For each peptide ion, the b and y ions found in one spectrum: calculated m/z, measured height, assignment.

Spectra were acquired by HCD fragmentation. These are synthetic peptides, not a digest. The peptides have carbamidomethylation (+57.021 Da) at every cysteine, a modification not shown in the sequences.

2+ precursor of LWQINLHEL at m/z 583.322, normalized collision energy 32
300.171,1.00 = b2
398.203,0.95 = y3
866.473,0.59 = y7
738.414,0.56 = y6
132.102,0.51 = y1
625.330,0.50 = y5
428.229,0.28 = b3
511.287,0.22 = y4

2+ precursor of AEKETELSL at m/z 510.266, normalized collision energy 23
219.134,1.00 = y2
801.399,0.78 = b7
888.431,0.43 = b8
132.102,0.40 = y1
688.315,0.31 = b6
444.719,0.27 = b8^2
819.446,0.25 = y7
201.087,0.13 = b2
401.203,0.09 = b7^2
332.218,0.08 = y3
559.272,0.07 = b5
458.225,0.04 = b4
461.261,0.03 = y4
329.182,0.02 = b3
344.661,0.02 = b6^2
948.488,0.02 = y8
691.351,0.01 = y6

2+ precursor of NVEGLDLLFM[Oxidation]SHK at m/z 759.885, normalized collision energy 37
214.119,1.00 = b2
665.308,0.44 = y5
371.204,0.42 = y3
284.172,0.38 = y2
343.161,0.29 = b3
778.392,0.27 = y6
518.239,0.25 = y4
1006.503,0.18 = y8
400.183,0.16 = b4
891.476,0.16 = y7
1176.608,0.12 = y10
1305.651,0.09 = y11
147.113,0.07 = y1
628.294,0.03 = b6
1119.587,0.03 = y9
446.241,0.02 = y7^2
503.755,0.02 = y8^2
513.267,0.02 = b5
389.699,0.01 = y6^2
560.297,0.01 = y9^2
588.808,0.01 = y10^2
741.378,0.01 = b7

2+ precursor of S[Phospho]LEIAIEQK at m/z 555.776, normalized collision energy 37
147.113,1.00 = y1
588.335,0.92 = y5
701.419,0.68 = y6
275.171,0.51 = y2
830.462,0.46 = y7
517.298,0.45 = y4
404.214,0.41 = y3
410.132,0.24 = b3
281.090,0.22 = b2